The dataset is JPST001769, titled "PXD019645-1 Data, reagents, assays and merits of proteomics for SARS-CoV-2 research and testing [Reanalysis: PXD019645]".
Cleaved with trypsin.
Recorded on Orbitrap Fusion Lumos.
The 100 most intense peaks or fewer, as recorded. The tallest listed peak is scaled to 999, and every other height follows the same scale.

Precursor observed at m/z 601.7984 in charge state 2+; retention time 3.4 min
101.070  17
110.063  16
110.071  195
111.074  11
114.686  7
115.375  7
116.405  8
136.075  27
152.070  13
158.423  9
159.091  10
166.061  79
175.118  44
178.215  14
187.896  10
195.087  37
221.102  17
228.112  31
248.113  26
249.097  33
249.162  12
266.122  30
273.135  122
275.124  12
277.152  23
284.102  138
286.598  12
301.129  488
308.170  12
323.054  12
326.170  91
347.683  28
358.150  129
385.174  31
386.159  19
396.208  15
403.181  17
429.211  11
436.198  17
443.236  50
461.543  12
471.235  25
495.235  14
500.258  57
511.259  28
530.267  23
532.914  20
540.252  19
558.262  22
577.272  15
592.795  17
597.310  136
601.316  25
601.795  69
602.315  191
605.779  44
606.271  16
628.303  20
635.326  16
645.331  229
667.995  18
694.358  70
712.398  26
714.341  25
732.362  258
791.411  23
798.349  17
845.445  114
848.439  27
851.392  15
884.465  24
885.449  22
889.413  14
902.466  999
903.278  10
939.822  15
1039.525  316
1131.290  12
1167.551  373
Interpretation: YHGLSPSSQAR (99%)
Formula: C51H79N17O17
Monoisotopic mass: 1201.5840 Da
Precursor error: -1.4 ppm
Intensity explained: 62%
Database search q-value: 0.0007
Labelled peaks:
- 101.070: immonium Q
- 110.071: immonium H
- 111.074: immonium H isotope
- 136.075: immonium Y
- 175.118: y1
- 195.087: int. HG
- 273.135: a2
- 301.129: b2
- 308.170: int. HGL
- 358.150: b3
- 443.236: y4-18
- 471.235: b4
- 511.259: y10-18^2+
- 530.267: y5-18
- 540.252: b5-18
- 558.262: b5
- 592.795: precursor-18^2+
- 601.795: precursor^2+
- 628.303: y6-17
- 645.331: y6
- 732.362: y7
- 845.445: y8
- 902.466: y9
- 1039.525: y10